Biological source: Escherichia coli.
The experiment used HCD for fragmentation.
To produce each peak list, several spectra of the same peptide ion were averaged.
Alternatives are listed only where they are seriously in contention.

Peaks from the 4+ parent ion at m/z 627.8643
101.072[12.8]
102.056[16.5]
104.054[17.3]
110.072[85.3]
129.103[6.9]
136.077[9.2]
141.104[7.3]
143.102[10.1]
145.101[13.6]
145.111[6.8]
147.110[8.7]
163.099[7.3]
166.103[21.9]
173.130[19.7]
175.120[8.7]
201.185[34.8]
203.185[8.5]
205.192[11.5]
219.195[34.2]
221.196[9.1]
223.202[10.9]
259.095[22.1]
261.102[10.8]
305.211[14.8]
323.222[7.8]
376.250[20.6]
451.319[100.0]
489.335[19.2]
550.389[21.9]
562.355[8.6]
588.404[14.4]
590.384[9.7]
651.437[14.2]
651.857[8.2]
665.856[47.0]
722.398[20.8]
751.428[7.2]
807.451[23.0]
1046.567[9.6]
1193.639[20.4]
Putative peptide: (+304.21)-ALVVDDEFHLIGMITVK(+304.21) 99%
PTMs: an iTRAQ 8-plex tag on the N-terminus and an iTRAQ 8-plex tag on K17 | Explained intensity: 58% | Source protein: Inosine-5'-monophosphate dehydrogenase (guaB, P0ADG7) | Protein positions: 183-199 | Protein's organism: Escherichia coli
Peak identities:
  451.319 y1
  110.072 H immonium
  665.856 b9 2+
  807.451 b12 2+
  550.389 y2
  722.398 b10 2+
  376.250 b1
  1193.639 b8
  489.335 b2
  104.054 M immonium
  102.056 E immonium
  305.211 cleaved tag
  588.404 b3
  651.437 y3
  1046.567 b7